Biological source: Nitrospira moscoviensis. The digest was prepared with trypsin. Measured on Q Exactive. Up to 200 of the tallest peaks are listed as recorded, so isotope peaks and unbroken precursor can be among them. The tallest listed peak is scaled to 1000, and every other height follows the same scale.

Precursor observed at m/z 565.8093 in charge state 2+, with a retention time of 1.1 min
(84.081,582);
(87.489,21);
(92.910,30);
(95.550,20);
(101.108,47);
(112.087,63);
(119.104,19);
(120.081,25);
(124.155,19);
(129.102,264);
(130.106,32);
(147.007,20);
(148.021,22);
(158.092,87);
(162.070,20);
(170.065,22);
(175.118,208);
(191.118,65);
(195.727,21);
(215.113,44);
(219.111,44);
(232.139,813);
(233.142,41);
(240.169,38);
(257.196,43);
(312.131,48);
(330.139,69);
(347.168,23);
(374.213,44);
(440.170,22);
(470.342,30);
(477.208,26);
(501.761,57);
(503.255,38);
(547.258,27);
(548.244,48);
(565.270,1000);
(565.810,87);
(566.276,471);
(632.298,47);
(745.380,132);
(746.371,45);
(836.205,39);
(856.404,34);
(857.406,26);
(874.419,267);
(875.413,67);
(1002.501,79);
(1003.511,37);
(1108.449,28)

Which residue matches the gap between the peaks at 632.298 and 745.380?
The peaks are 113.082 apart, matching leucine or isoleucine (L/I) with residue mass 113.084.

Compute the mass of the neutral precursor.
From (m/z − 1.00728) × 2 we get 1129.604 Da.

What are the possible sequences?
{"KKELEEAQR": "99%"}

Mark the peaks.
84.081 (imm K-NH3); 874.419 (y(7)); 175.118 (y(1)); 745.380 (y(6)); 565.810 (prec^2); 158.092 (y(1)-NH3); 112.087 (imm R-NH3); 501.761 (y(8)^2); 632.298 (y(5)); 101.108 (a(1)); 374.213 (y(3)); 257.196 (b(2)); 503.255 (y(4)); 240.169 (b(2)-NH3); 856.404 (y(7)-H2O); 857.406 (y(7)-H2O+i)

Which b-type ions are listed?
b2.